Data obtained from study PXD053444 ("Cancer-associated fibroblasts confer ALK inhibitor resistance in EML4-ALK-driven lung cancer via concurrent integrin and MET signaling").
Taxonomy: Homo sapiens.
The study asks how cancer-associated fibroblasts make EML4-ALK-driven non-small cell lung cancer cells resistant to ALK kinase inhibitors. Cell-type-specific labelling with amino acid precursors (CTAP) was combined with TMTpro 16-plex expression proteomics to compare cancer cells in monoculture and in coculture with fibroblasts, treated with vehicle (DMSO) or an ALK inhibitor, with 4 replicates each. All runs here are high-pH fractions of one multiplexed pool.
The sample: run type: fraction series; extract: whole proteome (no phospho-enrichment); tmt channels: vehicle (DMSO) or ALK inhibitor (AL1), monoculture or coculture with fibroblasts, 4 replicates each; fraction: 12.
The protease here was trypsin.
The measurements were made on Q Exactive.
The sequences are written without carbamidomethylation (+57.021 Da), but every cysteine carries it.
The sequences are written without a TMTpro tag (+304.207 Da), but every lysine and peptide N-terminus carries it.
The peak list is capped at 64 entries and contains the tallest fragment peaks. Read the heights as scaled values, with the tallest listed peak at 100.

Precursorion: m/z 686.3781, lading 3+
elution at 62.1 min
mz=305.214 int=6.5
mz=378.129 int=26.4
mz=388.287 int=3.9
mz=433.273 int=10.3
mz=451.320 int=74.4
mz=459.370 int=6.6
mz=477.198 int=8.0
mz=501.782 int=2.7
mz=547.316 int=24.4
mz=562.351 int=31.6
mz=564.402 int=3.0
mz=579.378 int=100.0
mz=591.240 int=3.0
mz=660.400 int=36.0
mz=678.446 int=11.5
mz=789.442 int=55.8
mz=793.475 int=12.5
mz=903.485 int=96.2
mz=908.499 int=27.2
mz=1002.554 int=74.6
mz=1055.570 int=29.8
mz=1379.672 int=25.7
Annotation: y1 +K (451.320) | y2 +Q (579.378) | y3 +V (678.446) | y4 +D (793.475) | y5 +D (908.499) | y6 +F (1055.570) | b1 +Q (433.273) | b2 +N (547.316) | b3 +L (660.400) | b4 +E (789.442) | b5 +N (903.485) | b6 +V (1002.554) | b9 +FDD (1379.672) | y2-NH3 (562.351) | internal-FDD (378.129) | internal-VFDD (477.198) | tag ion (305.214)
Best candidate: QNLENVFDDVQK
Posterior probability: 99%
PTMs: only the fixed ones | Molecular formula: C78[13C]14H147N19[15N]4O29 | Theoretical neutral mass: 2056.1086 Da | Error: +1.9 ppm | Intensity explained: 97% | Bond coverage: 11 of 11 | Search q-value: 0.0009 | Species: Homo sapiens | Observed mass: 2056.112 Da | Stretches of unproven order: none